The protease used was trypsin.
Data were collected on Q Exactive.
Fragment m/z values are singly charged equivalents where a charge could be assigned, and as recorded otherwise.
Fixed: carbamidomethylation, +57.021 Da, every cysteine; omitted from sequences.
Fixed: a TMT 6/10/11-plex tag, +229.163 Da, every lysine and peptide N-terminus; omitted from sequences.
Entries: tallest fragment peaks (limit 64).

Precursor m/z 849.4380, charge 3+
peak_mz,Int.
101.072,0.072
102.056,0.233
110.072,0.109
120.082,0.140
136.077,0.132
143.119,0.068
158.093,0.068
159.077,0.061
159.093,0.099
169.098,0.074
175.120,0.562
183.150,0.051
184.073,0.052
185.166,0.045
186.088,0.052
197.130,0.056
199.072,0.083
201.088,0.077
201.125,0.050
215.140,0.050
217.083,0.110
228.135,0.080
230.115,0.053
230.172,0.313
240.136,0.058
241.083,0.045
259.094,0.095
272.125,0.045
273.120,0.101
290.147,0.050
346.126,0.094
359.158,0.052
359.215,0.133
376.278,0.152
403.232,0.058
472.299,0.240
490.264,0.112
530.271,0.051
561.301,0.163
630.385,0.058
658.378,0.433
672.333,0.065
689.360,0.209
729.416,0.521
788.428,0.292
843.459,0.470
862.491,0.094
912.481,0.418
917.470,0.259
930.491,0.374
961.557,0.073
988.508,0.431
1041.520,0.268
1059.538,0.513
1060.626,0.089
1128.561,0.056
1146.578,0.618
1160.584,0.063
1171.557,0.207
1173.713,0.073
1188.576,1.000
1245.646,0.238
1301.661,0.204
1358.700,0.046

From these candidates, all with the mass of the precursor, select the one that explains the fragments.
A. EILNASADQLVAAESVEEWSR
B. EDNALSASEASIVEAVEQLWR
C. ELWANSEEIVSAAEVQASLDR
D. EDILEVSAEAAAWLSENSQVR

Choice C (ELWANSEEIVSAAEVQASLDR). Matched b and y ion counts: 3 for A, 3 for B, 20 for C and 2 for D.

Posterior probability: 98%
Ion assignments: y1 (175.120) | y2 (290.147) | y3 (403.232) | y4 (490.264) | y5 (561.301) | y6 (689.360) | y7 (788.428) | y8 (917.470) | y9 (988.508) | y11 (1146.578) | y12 (1245.646) | b1 (359.215) | b2 (472.299) | b3 (658.378) | b4 (729.416) | b5 (843.459) | b6 (930.491) | b7 (1059.538) | b8 (1188.576) | b9 (1301.661) | y1-NH3 (158.093) | y2-NH3 (273.120) | y6-NH3 (672.333) | y11-H2O (1128.561) | b6-H2O (912.481) | b7-H2O (1041.520) | b8-NH3 (1171.557) | a3 (630.385) | a8 (1160.584) | int SA (159.077) | int AN (186.088) | int SE-H2O (199.072) | int AE (201.088) | int SL (201.125) | int SE (217.083) | int VQ (228.135) | int SAA (230.115) | int EE-H2O (241.083) | int EE (259.094) | int AAE (272.125) | int SEE (346.126) | int SAAE (359.158) | imm(Q) (101.072) | imm(E) (102.056) | imm(W) (159.093) | tag ion (230.172)